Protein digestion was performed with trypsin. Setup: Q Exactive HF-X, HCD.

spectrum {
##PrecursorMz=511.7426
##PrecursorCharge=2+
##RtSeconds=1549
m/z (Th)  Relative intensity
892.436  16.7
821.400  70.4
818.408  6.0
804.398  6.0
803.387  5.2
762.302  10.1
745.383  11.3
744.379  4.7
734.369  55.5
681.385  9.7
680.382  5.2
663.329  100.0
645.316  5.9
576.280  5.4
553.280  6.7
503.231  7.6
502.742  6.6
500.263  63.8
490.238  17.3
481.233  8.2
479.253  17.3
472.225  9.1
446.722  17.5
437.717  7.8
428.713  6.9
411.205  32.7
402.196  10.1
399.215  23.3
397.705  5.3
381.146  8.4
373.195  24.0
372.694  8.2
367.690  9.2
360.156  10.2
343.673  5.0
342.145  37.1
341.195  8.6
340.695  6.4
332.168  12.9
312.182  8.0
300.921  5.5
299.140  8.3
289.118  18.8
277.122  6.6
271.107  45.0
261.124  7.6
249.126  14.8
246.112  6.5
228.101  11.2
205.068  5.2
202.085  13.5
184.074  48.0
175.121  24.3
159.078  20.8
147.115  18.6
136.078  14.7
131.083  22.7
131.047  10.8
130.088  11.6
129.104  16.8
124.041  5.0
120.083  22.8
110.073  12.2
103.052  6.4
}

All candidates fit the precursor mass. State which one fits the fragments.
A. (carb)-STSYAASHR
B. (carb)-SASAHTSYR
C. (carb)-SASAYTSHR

The answer is C.

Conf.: high
Labelled peaks:
m/z 175.121: y1
m/z 312.182: y2
m/z 399.215: y3
m/z 500.263: y4
m/z 663.329: y5
m/z 332.168: y5++
m/z 734.369: y6
m/z 367.690: y6++
m/z 821.400: y7
m/z 411.205: y7++
m/z 892.436: y8
m/z 446.722: y8++
m/z 131.047: b1
m/z 202.085: b2
m/z 289.118: b3
m/z 360.156: b4
m/z 645.316: y5-H2O
m/z 803.387: y7-H2O
m/z 402.196: y7-H2O++
m/z 437.717: y8-H2O++
m/z 184.074: b2-H2O
m/z 271.107: b3-H2O
m/z 342.145: b4-H2O
m/z 103.052: a1
m/z 261.124: a3
m/z 502.742: precursor-H2O++
m/z 503.231: precursor-NH3++
m/z 131.083: AS-CO internal
m/z 159.078: AS internal
m/z 110.073: imm. H
m/z 136.078: imm. Y